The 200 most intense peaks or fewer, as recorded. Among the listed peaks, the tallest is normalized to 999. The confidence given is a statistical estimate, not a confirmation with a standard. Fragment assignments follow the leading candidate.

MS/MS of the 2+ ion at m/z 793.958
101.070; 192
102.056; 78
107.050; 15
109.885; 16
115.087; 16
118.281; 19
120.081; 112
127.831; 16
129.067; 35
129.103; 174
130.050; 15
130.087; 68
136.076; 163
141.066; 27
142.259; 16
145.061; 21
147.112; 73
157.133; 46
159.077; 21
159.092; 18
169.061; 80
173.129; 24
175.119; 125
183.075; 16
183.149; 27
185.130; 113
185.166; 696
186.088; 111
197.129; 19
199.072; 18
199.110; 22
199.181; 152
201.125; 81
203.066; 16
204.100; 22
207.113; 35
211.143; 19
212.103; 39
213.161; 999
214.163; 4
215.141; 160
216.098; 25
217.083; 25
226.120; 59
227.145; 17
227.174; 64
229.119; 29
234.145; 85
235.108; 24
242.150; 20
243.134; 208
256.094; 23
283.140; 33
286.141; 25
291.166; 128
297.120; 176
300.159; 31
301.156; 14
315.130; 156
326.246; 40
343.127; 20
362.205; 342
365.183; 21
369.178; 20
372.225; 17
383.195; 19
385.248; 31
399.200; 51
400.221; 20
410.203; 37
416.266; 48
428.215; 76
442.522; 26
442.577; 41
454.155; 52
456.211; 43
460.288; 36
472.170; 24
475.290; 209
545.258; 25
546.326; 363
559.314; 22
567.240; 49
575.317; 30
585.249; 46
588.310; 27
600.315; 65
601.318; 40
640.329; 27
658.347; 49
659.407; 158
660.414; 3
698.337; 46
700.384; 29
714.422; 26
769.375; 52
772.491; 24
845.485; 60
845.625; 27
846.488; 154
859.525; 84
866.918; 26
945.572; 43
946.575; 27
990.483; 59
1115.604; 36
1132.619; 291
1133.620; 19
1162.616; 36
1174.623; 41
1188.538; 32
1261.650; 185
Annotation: 147.11 = y1+, 234.15 = y2+, 291.17 = y3+, 362.21 = y4+, 475.29 = y5+, 546.33 = y6+, 659.41 = y7+, 772.49 = y8+, 859.53 = y9+, 1132.62 = y12+, 1261.65 = y13+, 213.16 = b2+, 326.25 = b3+, 129.10 = y1-H2O+, 130.09 = y1-NH3+, 1115.60 = y12-NH3+, 185.17 = a2+, 101.07 = AG-CO internal, 129.07 = AG internal, 141.07 = GT-H2O internal, 145.06 = GS internal, 157.13 = IA-CO internal, 159.08 = GT internal, 173.13 = SL-CO internal, 185.13 = IA internal, 199.07 = TD-H2O internal, 199.18 = LI-CO internal, 201.13 = SL internal, 203.07 = DS internal, 215.14 = IE-CO internal, 216.10 = AGS internal, 217.08 = TD internal, 227.17 = LI internal, 242.15 = IAG internal, 243.13 = IE internal, 385.25 = SLIA internal, 102.06 = immonium E, 214.16 = b2+ M+1, 660.41 = y7+ M+1, 1133.62 = y12+ M+1
Putative IDs:
- VLIEGTDSLIAIAGSK (99%)
PTMs: none | Elemental formula: C70H123N17O24 | From protein: P83100 family protein (HMPREF9195_00864, A0AA87NV34) | Precursor neutral mass: 1585.901 Da | Residues the ladder does not order: V1-L2, G5-D7

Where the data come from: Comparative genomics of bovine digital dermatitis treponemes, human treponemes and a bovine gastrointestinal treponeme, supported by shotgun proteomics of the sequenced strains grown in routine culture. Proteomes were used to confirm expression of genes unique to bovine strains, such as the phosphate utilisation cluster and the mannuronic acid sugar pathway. Sample details: organism: Treponema sp. T19; material: cell pellet. Enzymatic digestion was performed using trypsin. The peptides were measured on Q Exactive.